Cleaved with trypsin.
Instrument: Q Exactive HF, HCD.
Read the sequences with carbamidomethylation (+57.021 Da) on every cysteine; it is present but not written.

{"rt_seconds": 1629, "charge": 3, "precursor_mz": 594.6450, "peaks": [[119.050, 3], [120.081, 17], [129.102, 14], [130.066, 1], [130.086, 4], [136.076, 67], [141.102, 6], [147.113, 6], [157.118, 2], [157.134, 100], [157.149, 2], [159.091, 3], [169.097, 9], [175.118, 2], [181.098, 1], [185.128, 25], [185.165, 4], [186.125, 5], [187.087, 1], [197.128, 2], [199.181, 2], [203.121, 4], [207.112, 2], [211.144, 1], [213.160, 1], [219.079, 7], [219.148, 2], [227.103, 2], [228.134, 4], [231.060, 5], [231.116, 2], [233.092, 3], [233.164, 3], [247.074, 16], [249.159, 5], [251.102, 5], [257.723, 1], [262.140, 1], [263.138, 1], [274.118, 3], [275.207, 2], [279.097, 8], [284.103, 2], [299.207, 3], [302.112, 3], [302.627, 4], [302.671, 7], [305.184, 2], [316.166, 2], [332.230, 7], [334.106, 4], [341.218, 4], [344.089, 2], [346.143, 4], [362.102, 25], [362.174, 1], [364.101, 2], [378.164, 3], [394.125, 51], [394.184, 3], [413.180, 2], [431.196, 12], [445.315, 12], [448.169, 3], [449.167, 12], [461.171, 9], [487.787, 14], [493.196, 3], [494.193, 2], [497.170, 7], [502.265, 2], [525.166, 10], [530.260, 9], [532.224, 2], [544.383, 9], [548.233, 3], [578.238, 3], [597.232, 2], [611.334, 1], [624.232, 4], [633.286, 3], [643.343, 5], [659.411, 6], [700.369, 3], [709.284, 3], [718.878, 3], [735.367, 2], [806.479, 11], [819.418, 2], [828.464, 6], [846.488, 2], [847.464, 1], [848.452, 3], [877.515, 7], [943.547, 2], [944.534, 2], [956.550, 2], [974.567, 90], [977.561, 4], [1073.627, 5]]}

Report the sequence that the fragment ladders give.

Precursor m/z 594.6450 at 3+ works out to 1780.913 Da neutral mass.

y series, read from the C-terminus, starting from water plus a proton (19.018):
y1 147.113: +128.095 = K
y2 275.207: +128.094 = K
y3 332.230: +57.023 = G
y4 445.315: +113.085 = L/I
y5 544.383: +99.068 = V
y6 659.411: +115.028 = D
y7 806.479: +147.068 = F
y8 877.515: +71.036 = A
y9 974.567: +97.052 = P
y10 1073.627: +99.060 = V
From the last y ion to the whole peptide (MH+): 708.29 = a gap (residues unknown)

With a proton (1.007) as the starting point, the b ladder from the N-terminus reads:
b2 185.128: +184.121 = possibly A + L/I (order not shown)
b? 578.238: +393.110 = a gap (residues unknown)
b? 709.284: +131.046 = M

That gives <184.121><393.110>MVPAFDVLGKK; these steps do not settle the rest. I and L are not distinguished.

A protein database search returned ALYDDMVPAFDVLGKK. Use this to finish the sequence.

- AL: calculated 184.121, observed 184.121
- YDD: calculated 393.117, observed 393.110
Peptide mass: 1780.907 Da (calculated).

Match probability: 99%
Annotated peaks: imm(F) (120.081) | y1-H2O (129.102) | y1-NH3 (130.086) | imm(Y) (136.076) | internal PA-CO (141.102) | y1 (147.113) | a2 (157.134) | internal PA (169.097) | b2 (185.128) | internal VL-CO (185.165) | internal GK (186.125) | internal VP (197.128) | internal MV-CO (203.121) | internal VL (213.160) | internal DM-CO (219.079) | internal DD (231.060) | internal MV (231.116) | internal DM (247.074) | internal YD-CO (251.102) | y2 (275.207) | internal YD (279.097) | internal LGK (299.207) | internal PAF (316.166) | y3 (332.230) | internal DMV (346.143) | internal DDM (362.102) | internal YDD (394.125) | internal PAFD (431.196) | y4 (445.315) | internal DDMV (461.171) | y9++ (487.787) | internal YDDM (525.166) | internal PAFDV (530.260) | y5 (544.383) | b5 (578.238) | internal PAFDVL (643.343) | y6 (659.411) | b6 (709.284) | y7 (806.479) | y8 (877.515) | y9-H2O (956.550) | y9 (974.567) | y10 (1073.627)